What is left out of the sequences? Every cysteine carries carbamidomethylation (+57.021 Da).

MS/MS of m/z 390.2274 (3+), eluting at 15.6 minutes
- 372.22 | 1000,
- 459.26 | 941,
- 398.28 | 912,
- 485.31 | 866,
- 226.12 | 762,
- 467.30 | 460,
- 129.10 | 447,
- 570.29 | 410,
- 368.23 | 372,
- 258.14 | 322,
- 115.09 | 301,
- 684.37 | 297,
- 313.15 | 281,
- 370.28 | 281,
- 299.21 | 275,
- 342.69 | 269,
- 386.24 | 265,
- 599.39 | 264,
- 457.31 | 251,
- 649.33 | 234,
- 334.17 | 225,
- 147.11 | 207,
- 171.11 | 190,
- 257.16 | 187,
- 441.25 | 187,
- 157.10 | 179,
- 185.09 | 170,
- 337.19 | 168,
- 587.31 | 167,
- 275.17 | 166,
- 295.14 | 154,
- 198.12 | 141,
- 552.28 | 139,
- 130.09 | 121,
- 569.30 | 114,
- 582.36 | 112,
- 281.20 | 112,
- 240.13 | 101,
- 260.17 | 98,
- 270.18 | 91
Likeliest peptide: KGLVSPQSPQK
Match probability: 0.99
Formula: C51H89N15O16
Calculated monoisotopic mass: 1167.6612 Da
Error: -0.7 ppm
Share of listed intensity explained: 84%
Backbone bonds with an ion: 8 of 10
Measured neutral mass: 1167.660 Da
Order not fixed by the main ion series: K1-L3
Peak labels:
y1-H2O+ 129.10
y1-NH3+ 130.09
y1+ 147.11
int. SP-CO 157.10
int. GL 171.11
int. SP 185.09
int. PQ-CO 198.12
int. PQ 226.12
y2-H2O+ 257.16
y2-NH3+ 258.14
int. GLV 270.18
y2+ 275.17
b3-H2O+ 281.20
int. SPQ-H2O 295.14
b3+ 299.21
int. SPQ 313.15
y6-NH3++ 334.17
y6++ 342.69
a4+ 370.28
y3+ 372.22
b4+ 398.28
y4-H2O+ 441.25
a5+ 457.31
y4+ 459.26
b5-H2O+ 467.30
b5+ 485.31
y5-H2O+ 569.30
y5-NH3+ 570.29
b6+ 582.36
y5+ 587.31
y6+ 684.37

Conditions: Recorded for this sample: run type: standard. Fragmentation = HCD. Material: synthetic peptides.